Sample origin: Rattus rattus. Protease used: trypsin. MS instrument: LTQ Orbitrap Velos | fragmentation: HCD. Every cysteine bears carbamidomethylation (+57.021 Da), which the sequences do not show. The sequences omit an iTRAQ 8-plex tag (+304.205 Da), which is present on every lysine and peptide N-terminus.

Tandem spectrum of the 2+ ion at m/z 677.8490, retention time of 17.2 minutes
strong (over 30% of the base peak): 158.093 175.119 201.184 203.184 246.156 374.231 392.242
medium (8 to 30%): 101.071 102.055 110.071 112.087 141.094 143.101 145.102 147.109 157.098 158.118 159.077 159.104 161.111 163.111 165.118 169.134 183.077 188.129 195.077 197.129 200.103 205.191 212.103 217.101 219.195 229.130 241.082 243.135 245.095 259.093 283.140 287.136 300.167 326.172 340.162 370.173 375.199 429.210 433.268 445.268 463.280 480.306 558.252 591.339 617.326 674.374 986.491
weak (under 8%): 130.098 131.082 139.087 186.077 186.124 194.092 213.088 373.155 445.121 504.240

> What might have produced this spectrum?
SAQM[+15.9949]LEEAR, high, 99%

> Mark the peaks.
246.16 y(2), 175.12 y(1), 158.09 y(1)-NH3, 392.24 b(1), 101.07 imm Q, 229.13 y(2)-NH3, 591.34 b(3), 375.20 y(3), 463.28 b(2), 112.09 imm R-NH3, 445.27 b(2)-H2O, 617.33 y(5), 102.06 imm E, 674.37 b(4)-CH4SO, 504.24 y(4)

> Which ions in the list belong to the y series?
y1, y2, y3, y4 and y5.

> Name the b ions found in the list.
b1, b2 and b3.

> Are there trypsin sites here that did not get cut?
Zero.